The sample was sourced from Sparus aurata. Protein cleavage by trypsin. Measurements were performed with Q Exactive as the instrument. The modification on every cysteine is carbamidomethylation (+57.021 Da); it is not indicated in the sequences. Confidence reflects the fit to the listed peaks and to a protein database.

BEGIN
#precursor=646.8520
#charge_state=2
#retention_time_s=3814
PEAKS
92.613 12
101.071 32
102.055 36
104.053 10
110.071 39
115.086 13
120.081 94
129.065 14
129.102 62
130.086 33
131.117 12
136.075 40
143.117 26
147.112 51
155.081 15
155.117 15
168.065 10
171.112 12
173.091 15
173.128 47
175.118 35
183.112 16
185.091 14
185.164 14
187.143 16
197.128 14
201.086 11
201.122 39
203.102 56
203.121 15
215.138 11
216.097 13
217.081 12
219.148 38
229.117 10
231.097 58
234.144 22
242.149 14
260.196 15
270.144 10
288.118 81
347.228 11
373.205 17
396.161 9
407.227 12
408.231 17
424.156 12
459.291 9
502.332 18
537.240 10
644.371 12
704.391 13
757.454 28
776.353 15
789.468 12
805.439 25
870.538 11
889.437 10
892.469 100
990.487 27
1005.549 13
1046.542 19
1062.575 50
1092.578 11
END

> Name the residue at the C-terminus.
K (lysine).

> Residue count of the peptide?
12 amino acid residues.

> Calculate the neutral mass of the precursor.
M = (m/z − 1.00728) × 2 = 1291.689 Da.

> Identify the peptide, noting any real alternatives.
* LSSSESELLISK (confidence 99%)

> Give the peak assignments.
102.055 [imm E] | 129.102 [y1-H2O] | 130.086 [y1-NH3] | 147.112 [y1] | 173.128 [a2] | 183.112 [b2-H2O] | 201.122 [b2] | 234.144 [y2] | 270.144 [b3-H2O] | 347.228 [y3] | 789.468 [y7] | 1005.549 [y9] | 1092.578 [y10]

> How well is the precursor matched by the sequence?
Since the calculated m/z is 646.8508, the error works out to +1.8 ppm.

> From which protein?
C1q domain-containing protein (A0A671X089), residues 117 to 128 (not unique: other genes encoding it, 7).

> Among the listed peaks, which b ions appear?
b2.